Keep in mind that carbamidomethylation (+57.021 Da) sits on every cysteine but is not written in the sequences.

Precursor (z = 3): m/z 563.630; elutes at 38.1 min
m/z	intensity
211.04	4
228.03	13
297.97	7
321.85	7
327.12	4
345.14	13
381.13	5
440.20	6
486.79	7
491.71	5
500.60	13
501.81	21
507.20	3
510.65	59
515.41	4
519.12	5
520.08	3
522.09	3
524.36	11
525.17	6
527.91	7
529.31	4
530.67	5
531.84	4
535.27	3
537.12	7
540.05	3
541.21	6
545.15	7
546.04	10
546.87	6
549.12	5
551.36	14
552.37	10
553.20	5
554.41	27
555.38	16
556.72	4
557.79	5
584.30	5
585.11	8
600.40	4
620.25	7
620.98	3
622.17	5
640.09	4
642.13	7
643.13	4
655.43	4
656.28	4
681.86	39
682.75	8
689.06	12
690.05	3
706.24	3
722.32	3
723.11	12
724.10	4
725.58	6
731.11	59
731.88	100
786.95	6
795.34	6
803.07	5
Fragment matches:
228.03: b2
345.14: y3
524.36: b9++
545.15: y5
681.86: y12++
731.88: y13++
Best hit: VQVYGEHAYPVTVAR
Confidence: 0.99
Modifications: none; Elemental formula: C77H117N21O22; Theoretical neutral mass: 1687.8682 Da; Intensity explained: 27%; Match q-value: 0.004; Precursor neutral mass: 1687.868 Da

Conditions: The proteins underwent trypsin digestion. Fragmentation technique: CID. MS2 resolution: low (0.5 m/z tolerance).